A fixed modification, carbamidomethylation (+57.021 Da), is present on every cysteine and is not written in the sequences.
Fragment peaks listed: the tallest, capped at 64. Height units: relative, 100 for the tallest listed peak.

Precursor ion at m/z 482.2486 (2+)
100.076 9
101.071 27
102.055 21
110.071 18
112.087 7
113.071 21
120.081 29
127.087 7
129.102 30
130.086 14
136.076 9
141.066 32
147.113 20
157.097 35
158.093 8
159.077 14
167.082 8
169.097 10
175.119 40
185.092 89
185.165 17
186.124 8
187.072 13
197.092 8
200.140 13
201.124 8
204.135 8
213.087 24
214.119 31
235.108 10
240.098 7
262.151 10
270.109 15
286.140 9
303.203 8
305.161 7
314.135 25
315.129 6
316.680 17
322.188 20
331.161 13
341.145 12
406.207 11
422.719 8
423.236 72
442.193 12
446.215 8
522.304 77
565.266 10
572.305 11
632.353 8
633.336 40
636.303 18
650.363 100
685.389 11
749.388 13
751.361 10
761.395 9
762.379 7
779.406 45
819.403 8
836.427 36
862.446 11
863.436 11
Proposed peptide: (+26)-TGEQVTFR - strong
Modified residues: an acetaldehyde adduct on the N-terminus | Precursor mass error: +0.5 ppm | Share of listed intensity explained: 64% | Bond coverage: 7 of 7 | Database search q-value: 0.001 | Observed mass: 962.483 Da
What each peak is:
650.363  y5
185.092  b2
522.304  y4
423.236  y3
779.406  y6
633.336  y5-NH3
175.119  y1
836.427  y7
157.097  a2
120.081  Imm-F
101.071  Imm-Q
314.135  b3
102.055  Imm-E
322.188  y2
316.680  y5-H2O²⁺
159.077  int(GE-CO)
187.072  int(GE)
442.193  b4
406.207  y3-NH3
100.076  a1
286.140  a3
761.395  y6-H2O
201.124  int(VT)
158.093  y1-NH3
167.082  b2-H2O
819.403  y7-NH3
632.353  y5-H2O
112.087  Imm-R-NH3
305.161  y2-NH3
762.379  y6-NH3
315.129  int(GEQ)

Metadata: organism=Mus musculus. The sample: material: blood plasma. The peptides result from digestion with trypsin. Which fragmentation method? HCD.